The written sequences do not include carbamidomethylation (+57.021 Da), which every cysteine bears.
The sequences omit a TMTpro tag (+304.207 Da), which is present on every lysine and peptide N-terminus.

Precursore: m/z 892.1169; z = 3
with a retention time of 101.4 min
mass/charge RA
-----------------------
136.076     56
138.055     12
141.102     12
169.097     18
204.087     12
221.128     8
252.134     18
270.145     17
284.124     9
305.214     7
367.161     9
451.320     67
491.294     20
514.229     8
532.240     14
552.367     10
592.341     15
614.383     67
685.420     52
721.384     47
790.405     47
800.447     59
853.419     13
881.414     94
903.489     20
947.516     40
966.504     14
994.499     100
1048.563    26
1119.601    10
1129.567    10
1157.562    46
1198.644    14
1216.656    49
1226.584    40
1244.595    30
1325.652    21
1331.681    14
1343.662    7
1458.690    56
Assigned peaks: 451.320: y(1), 614.383: y(2), 685.420: y(3), 800.447: y(4), 947.516: y(5), 1048.563: y(6), 1119.601: y(7), 1216.656: y(8), 1331.681: y(9), 491.294: b(1), 592.341: b(2), 721.384: b(3), 881.414: b(4), 994.499: b(5), 1157.562: b(6), 1244.595: b(7), 1343.662: b(8), 1458.690: b(9), 1198.644: y(8)-H2O, 1226.584: b(7)-H2O, 1325.652: b(8)-H2O, 853.419: a(4), 966.504: a(5), 1129.567: a(6), 141.102: internal PA-CO, 169.097: internal PA, 252.134: internal PAT-H2O, 270.145: internal PAT, 284.124: internal DPA, 532.240: internal PATFD, 136.076: immonium Y, 305.214: intact tag
Top candidate: WTECLYSVDPATFDAYK
Probability correct: 99%
Mods: only the fixed ones
Formula: C111[13C]14H182N22[15N]4O36S
Precursor error: +0.3 ppm
Intensity explained: 89%
Protein: Oxysterol-binding protein-related protein 1 (Osbpl1a, Q8K4M9)
Protein positions: 775-791
Protein's organism: Rattus norvegicus
Observed mass: 2673.329 Da
Residues the ladder does not order: none

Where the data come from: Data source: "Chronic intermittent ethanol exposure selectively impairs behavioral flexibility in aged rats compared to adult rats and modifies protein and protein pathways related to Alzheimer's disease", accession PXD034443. Species sampled: Rattus norvegicus. Cleaved with trypsin. MS used: Q Exactive HF.